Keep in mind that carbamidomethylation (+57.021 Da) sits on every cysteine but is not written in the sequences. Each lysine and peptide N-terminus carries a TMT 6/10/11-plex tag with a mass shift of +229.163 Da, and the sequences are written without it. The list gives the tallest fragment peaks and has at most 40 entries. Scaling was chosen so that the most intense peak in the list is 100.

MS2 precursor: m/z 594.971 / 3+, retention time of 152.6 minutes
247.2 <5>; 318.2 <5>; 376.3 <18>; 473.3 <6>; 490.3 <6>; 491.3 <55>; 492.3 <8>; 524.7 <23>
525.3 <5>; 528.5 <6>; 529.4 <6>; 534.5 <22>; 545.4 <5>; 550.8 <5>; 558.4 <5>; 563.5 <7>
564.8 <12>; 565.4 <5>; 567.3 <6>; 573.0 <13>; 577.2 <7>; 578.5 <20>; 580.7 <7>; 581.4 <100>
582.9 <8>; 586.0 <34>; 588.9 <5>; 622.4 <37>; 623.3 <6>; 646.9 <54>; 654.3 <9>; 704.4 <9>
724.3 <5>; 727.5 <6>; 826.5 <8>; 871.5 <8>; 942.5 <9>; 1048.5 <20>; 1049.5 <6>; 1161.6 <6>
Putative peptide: QAEM[Oxidation]LDDLMDK
Confidence: firm
Lower-ranked matches: none close
Modified residues: oxidation on M4; Elemental formula: C69[13C]8H129N15[15N]2O26S2; Calculated monoisotopic mass: 1781.8945 Da; Explained intensity: 60%; Backbone bonds with an ion: 5 of 10; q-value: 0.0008; Protein match: Adenylate kinase 2, mitochondrial (Ak2, P29410); Protein positions: 107-117; Residues whose order the peaks leave open: Q1-E3, M4-D7
Labelled peaks:
- 376.3: y1
- 473.3: y2-H2O
- 491.3: y2
- 492.3: y2 13C
- 524.7: b7++
- 558.4: b3
- 581.4: b8++
- 622.4: y3
- 623.3: y3 13C
- 646.9: b9++
- 704.4: b10++ or y10-H2O++
- 1048.5: b7
- 1049.5: b7 13C
- 1161.6: b8

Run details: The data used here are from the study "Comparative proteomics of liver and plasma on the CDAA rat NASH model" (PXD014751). In terms of species, the sample is from Rattus norvegicus. Sample conditions: strain: Han Wistar (RjHan:WI); time: 12 weeks on diet; diet: CDAA and CSAA animals mixed in one TMT plex. Digestion enzyme: trypsin. Acquisition details: instrument Orbitrap Fusion Lumos, fragmentation CID. Fragments were measured at unit resolution, so match them within 0.5 m/z.